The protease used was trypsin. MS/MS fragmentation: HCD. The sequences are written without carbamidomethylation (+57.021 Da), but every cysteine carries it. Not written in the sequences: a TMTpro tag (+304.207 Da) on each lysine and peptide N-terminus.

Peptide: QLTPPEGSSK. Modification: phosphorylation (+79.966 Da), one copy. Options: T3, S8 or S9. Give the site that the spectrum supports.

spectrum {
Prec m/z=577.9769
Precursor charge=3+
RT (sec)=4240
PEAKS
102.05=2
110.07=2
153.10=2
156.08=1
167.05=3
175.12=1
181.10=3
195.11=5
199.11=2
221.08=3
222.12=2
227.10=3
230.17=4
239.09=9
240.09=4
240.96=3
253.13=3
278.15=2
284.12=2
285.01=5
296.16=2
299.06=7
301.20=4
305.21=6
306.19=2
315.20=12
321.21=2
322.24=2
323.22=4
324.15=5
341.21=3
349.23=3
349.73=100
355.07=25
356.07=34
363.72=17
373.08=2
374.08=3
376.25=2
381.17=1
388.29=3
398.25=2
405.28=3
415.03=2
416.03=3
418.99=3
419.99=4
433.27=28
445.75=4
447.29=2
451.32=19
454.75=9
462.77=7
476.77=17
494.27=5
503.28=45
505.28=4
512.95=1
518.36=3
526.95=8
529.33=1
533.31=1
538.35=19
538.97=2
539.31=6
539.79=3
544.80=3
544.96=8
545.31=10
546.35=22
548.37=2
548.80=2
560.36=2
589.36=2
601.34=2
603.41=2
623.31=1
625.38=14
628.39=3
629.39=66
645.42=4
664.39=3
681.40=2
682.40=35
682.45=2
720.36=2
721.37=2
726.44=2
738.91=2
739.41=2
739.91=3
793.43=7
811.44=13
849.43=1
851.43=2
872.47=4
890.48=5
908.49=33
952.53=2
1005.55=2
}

Ion(s) y7(2+) at 503.28, y4 at 682.40 and y6 at 908.49: match for T3, no match for S8. y7(2+) at 503.28, y4 at 682.40 and y6 at 908.49: consistent with T3, not with S9. The modified site is T3, giving QLT(+79.97)PPEGSSK.

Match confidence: firm, 99%
Fragment matches:
451.32	y1
538.35	y2
625.38	y3
682.40	y4
811.44	y5
908.49	y6
454.75	y6(2+)
1005.55	y7
503.28	y7(2+)
433.27	b1
546.35	b2
664.39	y4-18
793.43	y5-18
890.48	y6-18
445.75	y6-18(2+)
494.27	y7-18(2+)
544.80	y8-98(2+)
601.34	y9-98(2+)
529.33	b2-17
629.39	b3-98
726.44	b4-98
952.53	b6-98
405.28	a1
518.36	a2
545.31	prec-98(3+)
195.11	internal PP
199.11	internal PE-28
227.10	internal PE
284.12	internal PEG
324.15	internal PPE
381.17	internal PPEG
102.05	imm. E
305.21	whole tag